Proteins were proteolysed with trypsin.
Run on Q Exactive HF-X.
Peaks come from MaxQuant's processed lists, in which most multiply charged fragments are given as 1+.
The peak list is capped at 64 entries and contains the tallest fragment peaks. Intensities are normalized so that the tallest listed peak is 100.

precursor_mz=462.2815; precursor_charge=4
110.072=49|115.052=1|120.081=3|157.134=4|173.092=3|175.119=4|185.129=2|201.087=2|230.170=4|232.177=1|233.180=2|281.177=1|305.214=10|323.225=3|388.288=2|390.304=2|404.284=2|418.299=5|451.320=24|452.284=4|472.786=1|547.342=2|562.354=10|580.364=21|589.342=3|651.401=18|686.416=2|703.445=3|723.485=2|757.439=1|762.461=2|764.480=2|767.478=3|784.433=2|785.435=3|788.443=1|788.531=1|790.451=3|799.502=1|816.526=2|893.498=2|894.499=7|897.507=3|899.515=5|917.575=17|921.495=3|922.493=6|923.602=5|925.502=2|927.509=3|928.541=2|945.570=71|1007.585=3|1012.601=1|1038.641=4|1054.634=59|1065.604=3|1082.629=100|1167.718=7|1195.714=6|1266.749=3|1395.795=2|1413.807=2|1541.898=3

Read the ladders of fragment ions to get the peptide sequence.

From precursor m/z 462.2815 and charge 4+, the neutral mass comes to 1845.097 Da.

y ions in order from the C-terminus, measured from water plus a proton (19.018):
y1 451.320: +432.302 = K(+304.21)
y2 580.364: +129.044 = E
y3 651.401: +71.037 = A
y4 764.480: +113.079 = L/I
From: last y ion; to: whole peptide (MH+); difference: 1081.62 = a stretch that the mass alone does not identify

b ladder, read from the N-terminal end, beginning with a proton (1.007):
b1 418.299: +417.292 = L/I with the terminal +304.21
b2 547.342: +129.043 = E
b3 703.445: +156.103 = R
b4 816.526: +113.081 = L/I
b5 945.570: +129.044 = E
b6 1082.629: +137.059 = H
b7 1195.714: +113.085 = L/I
b8 1266.749: +71.035 = A
b9 1395.795: +129.046 = E
Final b -> MH+ less water: 432.30 = K(+304.21)

The spectrum matches (tmtpro)-LERLEHLAEK(tmtpro), whose calculated mass is 1845.097 Da. These steps cannot tell L from I.

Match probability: 99%
Fragment ions: 110.072 imm. H | 157.134 LA-CO internal | 173.092 AE-CO internal | 185.129 LA internal | 201.087 AE internal | 305.214 tag ion | 390.304 a1+ | 418.299 b1+ | 451.320 y1+ | 547.342 b2+ | 562.354 y2-H2O+ | 580.364 y2+ | 651.401 y3+ | 686.416 b3-NH3+ | 703.445 b3+ | 764.480 y4+ | 788.531 a4+ | 799.502 b4-NH3+ | 816.526 b4+ | 917.575 a5+ | 928.541 b5-NH3+ | 945.570 b5+ | 1054.634 a6+ | 1065.604 b6-NH3+ | 1082.629 b6+ | 1167.718 a7+ | 1195.714 b7+ | 1266.749 b8+ | 1395.795 b9+